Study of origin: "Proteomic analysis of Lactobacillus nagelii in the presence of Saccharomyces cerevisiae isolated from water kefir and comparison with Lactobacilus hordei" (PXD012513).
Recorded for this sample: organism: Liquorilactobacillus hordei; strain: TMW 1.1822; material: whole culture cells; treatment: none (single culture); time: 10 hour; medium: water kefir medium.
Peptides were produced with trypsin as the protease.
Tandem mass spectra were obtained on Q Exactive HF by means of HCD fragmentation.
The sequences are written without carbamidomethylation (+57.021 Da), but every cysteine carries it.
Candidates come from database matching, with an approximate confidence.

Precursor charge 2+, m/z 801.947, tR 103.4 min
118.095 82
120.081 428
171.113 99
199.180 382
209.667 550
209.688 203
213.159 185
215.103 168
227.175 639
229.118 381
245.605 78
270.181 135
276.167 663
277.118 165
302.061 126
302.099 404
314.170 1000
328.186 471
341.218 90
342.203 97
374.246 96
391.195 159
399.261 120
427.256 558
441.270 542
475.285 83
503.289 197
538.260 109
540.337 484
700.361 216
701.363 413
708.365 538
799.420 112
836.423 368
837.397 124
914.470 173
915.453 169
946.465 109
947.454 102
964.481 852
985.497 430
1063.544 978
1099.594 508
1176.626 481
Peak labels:
mz,ion
276.167,y2
391.195,y3
538.260,y4
708.365,y6
836.423,y7
964.481,y8
1063.544,y9
1176.626,y10
215.103,b2
314.170,b3
427.256,b4
540.337,b5
946.465,y8-H2O
947.454,y8-NH3
399.261,a4
171.113,GL internal
199.180,LL-CO internal
213.159,VL internal
227.175,LL internal
328.186,DVL internal
341.218,LVQ internal
441.270,DVLL internal
120.081,Imm-F
Best candidate: VDVLLVQQGLFDTR - 99%
Molecular formula: C72H119N19O22
Share of listed intensity explained: 67%
Backbone bonds with an ion: 10 of 13
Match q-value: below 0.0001
Taxon: Liquorilactobacillus hordei
Residues whose order the peaks leave open: V1-D2, G9-L10, T13-R14